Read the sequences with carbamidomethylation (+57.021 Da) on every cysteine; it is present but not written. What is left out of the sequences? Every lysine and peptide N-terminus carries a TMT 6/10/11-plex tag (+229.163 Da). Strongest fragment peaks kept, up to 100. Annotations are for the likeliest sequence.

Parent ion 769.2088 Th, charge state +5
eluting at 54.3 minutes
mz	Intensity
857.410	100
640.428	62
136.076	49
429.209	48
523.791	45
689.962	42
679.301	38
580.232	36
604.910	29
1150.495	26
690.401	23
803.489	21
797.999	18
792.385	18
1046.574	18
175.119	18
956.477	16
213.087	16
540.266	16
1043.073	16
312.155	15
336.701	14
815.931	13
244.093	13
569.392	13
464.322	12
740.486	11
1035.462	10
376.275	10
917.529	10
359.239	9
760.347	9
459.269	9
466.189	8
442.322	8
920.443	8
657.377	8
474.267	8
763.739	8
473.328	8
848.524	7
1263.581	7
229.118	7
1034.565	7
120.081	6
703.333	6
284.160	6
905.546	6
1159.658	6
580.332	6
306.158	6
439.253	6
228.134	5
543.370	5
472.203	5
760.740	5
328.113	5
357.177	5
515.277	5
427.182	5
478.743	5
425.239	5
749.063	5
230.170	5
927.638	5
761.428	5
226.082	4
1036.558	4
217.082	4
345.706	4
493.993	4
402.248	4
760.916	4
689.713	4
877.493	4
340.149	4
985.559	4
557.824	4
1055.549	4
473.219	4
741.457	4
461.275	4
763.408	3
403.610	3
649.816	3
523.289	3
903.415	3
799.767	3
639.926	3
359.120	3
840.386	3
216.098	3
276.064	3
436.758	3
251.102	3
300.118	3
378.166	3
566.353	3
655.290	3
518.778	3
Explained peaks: y8 at 857.410, b8^2+ at 640.428, imm(Y) at 136.076, y8^2+ at 429.209, b9^2+ at 689.962, b7^2+ at 604.910, b11^2+ at 797.999, y1 at 175.119, y9 at 956.477, internal-DP at 213.087, internal-PDVID at 540.266, b15^2+ at 1043.073, internal-PDV at 312.155, b6^2+ at 569.392, b4^2+ at 464.322, b10^2+ at 740.486, y3 at 359.239, y4 at 474.267, b12^2+ at 848.524, internal-ID at 229.118, b15-NH3^2+ at 1034.565, y6 at 703.333, b13^2+ at 905.546, internal-LN at 228.134, internal-DPD at 328.113, internal-DPDV at 427.182, y9^2+ at 478.743, internal-PDVI at 425.239, whole tag at 230.170, b4 at 927.638, internal-TD at 217.082, b14^2+ at 985.559, y10 at 1055.549, y8-NH3 at 840.386, internal-TN at 216.098, internal-CD at 276.064, internal-DYV at 378.166
Hits:
#1 KLNIPIAAVTDTNCDPDVIDYVVPGNDDAIR, confident, 99%
Modifications: only the fixed ones; Formula: C162[13C]8H275N41[15N]2O55S; Calculated monoisotopic mass: 3840.9973 Da; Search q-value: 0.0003; Protein match: Small ribosomal subunit protein uS2 (rpsB, A0A6P1ZKW0); Species: Oceanidesulfovibrio marinus; Residues whose order the peaks leave open: K1-I4, P5-I6, P16-Y21, P24-G25, N26-D27, A29-I30

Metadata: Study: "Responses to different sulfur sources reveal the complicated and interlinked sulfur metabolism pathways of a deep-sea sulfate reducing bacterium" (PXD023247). Derived from Oceanidesulfovibrio marinus. Experimental condition: run type: fraction series; strain: CS1; material: cells. Peptides were generated by digestion with trypsin. Acquisition: HCD on Q Exactive Plus.